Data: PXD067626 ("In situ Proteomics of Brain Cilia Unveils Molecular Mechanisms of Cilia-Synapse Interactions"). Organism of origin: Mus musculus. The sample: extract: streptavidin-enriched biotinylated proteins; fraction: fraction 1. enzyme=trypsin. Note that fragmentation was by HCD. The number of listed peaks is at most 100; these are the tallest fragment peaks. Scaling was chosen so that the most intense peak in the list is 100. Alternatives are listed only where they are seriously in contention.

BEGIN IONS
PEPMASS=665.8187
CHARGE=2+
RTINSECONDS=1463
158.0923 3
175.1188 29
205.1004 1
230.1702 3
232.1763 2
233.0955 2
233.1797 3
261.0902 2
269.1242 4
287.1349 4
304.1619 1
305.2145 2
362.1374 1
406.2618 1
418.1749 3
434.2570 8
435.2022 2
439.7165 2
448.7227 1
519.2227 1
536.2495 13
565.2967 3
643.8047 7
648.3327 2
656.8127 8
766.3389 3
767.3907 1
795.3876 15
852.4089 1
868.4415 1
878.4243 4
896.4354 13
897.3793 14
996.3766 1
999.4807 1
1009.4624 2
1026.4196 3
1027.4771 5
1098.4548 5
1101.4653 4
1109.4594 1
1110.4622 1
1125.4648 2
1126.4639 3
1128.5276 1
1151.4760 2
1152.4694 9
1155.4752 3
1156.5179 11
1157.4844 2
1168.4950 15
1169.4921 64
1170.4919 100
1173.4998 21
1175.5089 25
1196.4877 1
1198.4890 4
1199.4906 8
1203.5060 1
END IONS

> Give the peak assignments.
175.1188	y1
795.3876	b4
897.3793	y7
896.4354	b5
536.2495	y4
1156.5179	b7
656.8127	parent-H2O++
434.2570	b1
1027.4771	b6
287.1349	y2-NH3
878.4243	b5-H2O
565.2967	b2
158.0923	y1-NH3
766.3389	y6
418.1749	y3-NH3
1009.4624	b6-H2O
305.2145	whole tag
648.3327	b3-H2O
435.2022	y3
767.3907	a4
406.2618	a1
999.4807	a6
304.1619	y2
1128.5276	a7
519.2227	y4-NH3
362.1374	internal MTE
868.4415	a5

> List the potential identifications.
[TMTpro]-EMTETMER
Match confidence: 99%
Alternatives: none in contention

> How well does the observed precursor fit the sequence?
The m/z should be 665.8187 in theory, so the error is -0.1 ppm.

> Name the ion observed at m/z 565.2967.
m/z: 565.2967 | Ion: b2 | Description: the first 2 residues (EM), charge 1+

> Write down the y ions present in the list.
y1, y2, y3, y4, y6 and y7.

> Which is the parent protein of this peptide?
Unconventional myosin-Va (Myo5a, Q99104), residues 1051 to 1058.